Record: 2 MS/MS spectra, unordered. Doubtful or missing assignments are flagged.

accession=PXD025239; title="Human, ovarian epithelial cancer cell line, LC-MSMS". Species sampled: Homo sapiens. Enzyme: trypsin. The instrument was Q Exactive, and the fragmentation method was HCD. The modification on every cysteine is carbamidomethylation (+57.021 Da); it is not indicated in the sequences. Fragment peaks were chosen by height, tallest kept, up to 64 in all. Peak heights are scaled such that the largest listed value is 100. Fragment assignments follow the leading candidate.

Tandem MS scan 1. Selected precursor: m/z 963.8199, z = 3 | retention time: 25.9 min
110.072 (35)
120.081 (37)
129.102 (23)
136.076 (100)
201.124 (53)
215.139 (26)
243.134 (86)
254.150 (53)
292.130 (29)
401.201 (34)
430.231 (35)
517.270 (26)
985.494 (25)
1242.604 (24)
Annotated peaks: imm H = 110.072; imm F = 120.081; y1-H2O = 129.102; imm Y = 136.076; internal SL = 201.124; internal LE-CO = 215.139; internal LE = 243.134; b3-H2O = 254.150; internal YQ = 292.130; b4 = 401.201; y4 = 430.231; y5 = 517.270; y9 = 985.494
Call: ASLEIEYQVLDGAGLDIDFHLASPEGK at M+2
P(correct): 0.60

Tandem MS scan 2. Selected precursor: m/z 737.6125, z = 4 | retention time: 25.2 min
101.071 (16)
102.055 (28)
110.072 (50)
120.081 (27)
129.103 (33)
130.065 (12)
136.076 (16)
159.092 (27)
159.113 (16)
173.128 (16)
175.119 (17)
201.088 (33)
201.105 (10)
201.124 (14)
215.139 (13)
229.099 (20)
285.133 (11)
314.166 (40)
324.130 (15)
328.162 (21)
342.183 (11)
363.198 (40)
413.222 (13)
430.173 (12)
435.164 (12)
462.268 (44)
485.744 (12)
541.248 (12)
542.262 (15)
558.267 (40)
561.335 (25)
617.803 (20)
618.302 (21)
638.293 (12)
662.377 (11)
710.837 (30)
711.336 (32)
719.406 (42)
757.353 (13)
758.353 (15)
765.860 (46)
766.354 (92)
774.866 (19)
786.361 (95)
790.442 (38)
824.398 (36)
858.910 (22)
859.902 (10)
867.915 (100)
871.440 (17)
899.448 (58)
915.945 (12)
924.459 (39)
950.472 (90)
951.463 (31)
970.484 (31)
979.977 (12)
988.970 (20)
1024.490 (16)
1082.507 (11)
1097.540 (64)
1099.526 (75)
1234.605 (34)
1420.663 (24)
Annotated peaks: no assignments
Call: no reliable match